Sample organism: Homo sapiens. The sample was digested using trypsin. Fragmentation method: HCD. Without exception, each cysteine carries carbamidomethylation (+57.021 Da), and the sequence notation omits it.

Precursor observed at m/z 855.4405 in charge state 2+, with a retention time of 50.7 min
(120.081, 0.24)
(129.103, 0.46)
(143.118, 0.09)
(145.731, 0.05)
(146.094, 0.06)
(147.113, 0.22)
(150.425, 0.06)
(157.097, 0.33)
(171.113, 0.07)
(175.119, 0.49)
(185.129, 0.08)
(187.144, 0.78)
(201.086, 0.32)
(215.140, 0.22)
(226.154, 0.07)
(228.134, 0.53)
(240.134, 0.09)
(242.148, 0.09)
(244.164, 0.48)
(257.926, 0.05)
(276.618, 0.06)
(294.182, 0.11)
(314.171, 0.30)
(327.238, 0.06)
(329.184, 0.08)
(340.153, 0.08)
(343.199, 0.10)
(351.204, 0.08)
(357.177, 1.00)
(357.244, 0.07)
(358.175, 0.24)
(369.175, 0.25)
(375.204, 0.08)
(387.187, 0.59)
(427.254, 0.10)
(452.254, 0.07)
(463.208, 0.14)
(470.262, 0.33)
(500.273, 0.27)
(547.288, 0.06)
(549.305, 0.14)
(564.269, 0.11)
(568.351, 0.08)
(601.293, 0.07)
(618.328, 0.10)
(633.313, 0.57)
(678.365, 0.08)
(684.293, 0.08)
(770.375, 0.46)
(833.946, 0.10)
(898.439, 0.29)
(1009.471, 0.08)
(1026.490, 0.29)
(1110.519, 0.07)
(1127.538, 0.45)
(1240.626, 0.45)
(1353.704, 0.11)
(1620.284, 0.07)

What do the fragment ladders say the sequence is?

The precursor ion at m/z 855.4405 carries charge 2+, so its neutral mass is 1708.866 Da.

With water plus a proton (19.018) as the starting point, the y ladder from the C-terminus reads:
y1 175.119: +156.101 = R
y3 463.208: +288.089 = a mass that would fit C(+57.02) + Q
y5 633.313: +170.105 = a mass that would fit A + V, or G + L/I
y6 770.375: +137.062 = H
y7 898.439: +128.064 = Q
y8 1026.490: +128.051 = Q
y9 1127.538: +101.048 = T
y10 1240.626: +113.088 = L/I
y11 1353.704: +113.078 = L/I
From the final y ion to the full peptide (MH+): 356.17 = an unresolved gap

Take a proton (1.007) as the start and read the b series from the N-terminus:
b? 157.097: +156.090 = a mass that would fit R, or G + V
b? 228.134: +71.037 = A
b? 357.177: +129.043 = E
b? 470.262: +113.085 = L/I

Combined: <156.090>AELLTQQH<170.105><288.089>R. These steps give only the mass of each gap. L is written for L/I.

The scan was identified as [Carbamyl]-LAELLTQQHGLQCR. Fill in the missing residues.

[Carbamyl]-L weighs 156.090, for the gap of 156.090.
GL weighs 170.106, for the gap of 170.105.
QC[Carbamidomethyl] weighs 288.089, for the gap of 288.089.
Its calculated mass is 1708.868 Da, and the precursor gives 1708.866.

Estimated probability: 0.99
Ion assignments: 129.103 is a1+, 143.118 is GL-CO internal, 157.097 is b1+, 171.113 is GL internal, 175.119 is y1+, 187.144 is LT-CO internal, 201.086 is AE internal, 215.140 is LT internal, 228.134 is b2+, 242.148 is LQ internal, 314.171 is AEL internal, 329.184 is a3+, 343.199 is LTQ internal, 357.177 is b3+, 427.254 is AELL internal, 452.254 is b4-H2O+, 463.208 is y3+, 470.262 is b4+, 564.269 is y9++, 633.313 is y5+, 770.375 is y6+, 898.439 is y7+, 1009.471 is y8-NH3+, 1026.490 is y8+, 1110.519 is y9-NH3+, 1127.538 is y9+, 1240.626 is y10+, 1353.704 is y11+